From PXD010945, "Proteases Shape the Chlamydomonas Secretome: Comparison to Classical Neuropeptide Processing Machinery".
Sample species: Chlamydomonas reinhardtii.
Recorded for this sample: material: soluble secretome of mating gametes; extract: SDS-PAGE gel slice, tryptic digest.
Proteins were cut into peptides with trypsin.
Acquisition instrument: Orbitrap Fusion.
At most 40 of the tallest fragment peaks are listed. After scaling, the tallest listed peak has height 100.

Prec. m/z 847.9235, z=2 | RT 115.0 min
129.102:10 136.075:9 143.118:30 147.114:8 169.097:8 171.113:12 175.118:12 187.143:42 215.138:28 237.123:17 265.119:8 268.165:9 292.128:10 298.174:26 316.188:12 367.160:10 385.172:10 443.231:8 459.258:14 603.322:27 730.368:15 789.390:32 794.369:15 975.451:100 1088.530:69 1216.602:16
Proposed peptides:
#1 TLTYQLGEADELWR - 99%
Mods: none; Chemical formula: C76H115N19O25; Theoretical neutral mass: 1693.8312 Da; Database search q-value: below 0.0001; Protein's organism: Chlamydomonas reinhardtii; Observed mass: 1693.832 Da; Order not shown by the fragments: T1-L2, G7-E8, A9-D10, E11-W13
Fragment assignments:
136.075 → Imm-Y
143.118 → int(LG-28)
171.113 → int(LG)
175.118 → y1
187.143 → a2
215.138 → b2
237.123 → int(TY-28)
265.119 → int(TY)
292.128 → int(YQ)
298.174 → b3-18
316.188 → b3
603.322 → y4
789.390 → y6
975.451 → y8
1088.530 → y9
1216.602 → y10